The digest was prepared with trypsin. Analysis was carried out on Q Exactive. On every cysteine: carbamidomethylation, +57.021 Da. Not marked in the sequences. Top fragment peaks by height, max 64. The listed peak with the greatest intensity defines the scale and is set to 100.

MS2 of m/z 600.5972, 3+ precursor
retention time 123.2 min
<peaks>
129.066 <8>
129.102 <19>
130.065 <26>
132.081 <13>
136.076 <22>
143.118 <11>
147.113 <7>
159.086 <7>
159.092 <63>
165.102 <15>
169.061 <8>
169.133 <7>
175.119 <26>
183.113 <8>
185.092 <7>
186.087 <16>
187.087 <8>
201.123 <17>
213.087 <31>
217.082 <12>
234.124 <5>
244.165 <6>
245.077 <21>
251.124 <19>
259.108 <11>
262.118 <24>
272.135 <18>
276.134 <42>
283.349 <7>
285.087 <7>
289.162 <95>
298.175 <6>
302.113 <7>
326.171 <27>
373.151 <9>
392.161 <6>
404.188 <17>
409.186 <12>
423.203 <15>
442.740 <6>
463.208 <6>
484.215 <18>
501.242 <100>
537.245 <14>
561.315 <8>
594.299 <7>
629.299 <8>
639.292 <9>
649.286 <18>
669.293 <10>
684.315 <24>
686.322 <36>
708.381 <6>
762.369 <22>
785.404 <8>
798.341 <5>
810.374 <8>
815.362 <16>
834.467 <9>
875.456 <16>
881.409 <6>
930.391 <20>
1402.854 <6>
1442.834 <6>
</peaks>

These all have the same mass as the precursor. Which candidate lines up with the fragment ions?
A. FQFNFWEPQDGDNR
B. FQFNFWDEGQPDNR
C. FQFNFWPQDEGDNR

The answer is B, FQFNFWDEGQPDNR.

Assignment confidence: 0.99
Explained peaks:
| m/z | ion |
|---|---|
| 159.092 | immonium W |
| 175.119 | y(1) |
| 185.092 | internal PD-CO |
| 186.087 | internal GQ |
| 213.087 | internal PD |
| 217.082 | internal DE-CO |
| 234.124 | internal FN-CO |
| 245.077 | internal DE |
| 251.124 | y(4)^2+ |
| 259.108 | b(2)-NH3 |
| 262.118 | internal FN |
| 272.135 | y(2)-NH3 |
| 276.134 | b(2) |
| 289.162 | y(2) |
| 302.113 | internal WD |
| 404.188 | y(3) |
| 409.186 | internal FNF |
| 423.203 | b(3) |
| 484.215 | y(4)-NH3 |
| 501.242 | y(4) |
| 537.245 | b(4) |
| 629.299 | y(5) |
| 669.293 | y(6)-NH3 |
| 684.315 | b(5) |
| 686.322 | y(6) |
| 798.341 | y(7)-NH3 |
| 815.362 | y(7) |
| 930.391 | y(8) |